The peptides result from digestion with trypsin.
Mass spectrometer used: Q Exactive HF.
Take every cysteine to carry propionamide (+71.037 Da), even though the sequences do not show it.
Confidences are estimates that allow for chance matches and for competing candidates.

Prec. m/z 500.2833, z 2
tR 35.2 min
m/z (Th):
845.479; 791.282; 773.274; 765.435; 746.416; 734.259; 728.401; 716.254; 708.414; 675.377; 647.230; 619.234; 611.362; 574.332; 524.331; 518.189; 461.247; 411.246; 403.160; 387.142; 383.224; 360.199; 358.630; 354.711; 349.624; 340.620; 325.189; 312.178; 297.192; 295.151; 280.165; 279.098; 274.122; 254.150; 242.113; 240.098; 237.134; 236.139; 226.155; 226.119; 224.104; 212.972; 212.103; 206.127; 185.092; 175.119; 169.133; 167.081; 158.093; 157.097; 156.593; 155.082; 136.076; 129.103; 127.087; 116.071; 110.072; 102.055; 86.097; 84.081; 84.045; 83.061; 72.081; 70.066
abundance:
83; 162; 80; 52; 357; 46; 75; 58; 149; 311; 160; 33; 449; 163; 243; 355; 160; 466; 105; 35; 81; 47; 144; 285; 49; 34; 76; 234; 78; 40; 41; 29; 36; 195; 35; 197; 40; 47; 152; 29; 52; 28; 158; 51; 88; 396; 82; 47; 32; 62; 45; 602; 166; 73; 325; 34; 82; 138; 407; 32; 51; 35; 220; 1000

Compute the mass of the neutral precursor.
M = (m/z − 1.00728) × 2 = 998.552 Da.

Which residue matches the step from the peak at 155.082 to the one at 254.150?
The match is valine (V): gap 99.068, residue mass 99.068.

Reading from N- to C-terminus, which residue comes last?
R, arginine.

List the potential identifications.
1) GPVATLTANR | 0.99

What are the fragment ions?
y1 = 175.119, y3 = 360.199, y4 = 461.247, y5 = 574.332, y6 = 675.377, y7 = 746.416, y8 = 845.479, b2 = 155.082, b3 = 254.150, b4 = 325.189, y1-NH3 = 158.093, y7-H2O = 728.401, b3-H2O = 236.139, a2 = 127.087, a3 = 226.155, a4 = 297.192, immonium P = 70.066, immonium V = 72.081, immonium L/I = 86.097

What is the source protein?
Beta-hexosaminidase (LOC786974, A0AAA9TP79), residues 144 to 153 (shared; other genes: 1).

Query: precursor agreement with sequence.
Referenced to the computed m/z of 500.2827, the error is +1.2 ppm.

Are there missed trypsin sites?
It has none.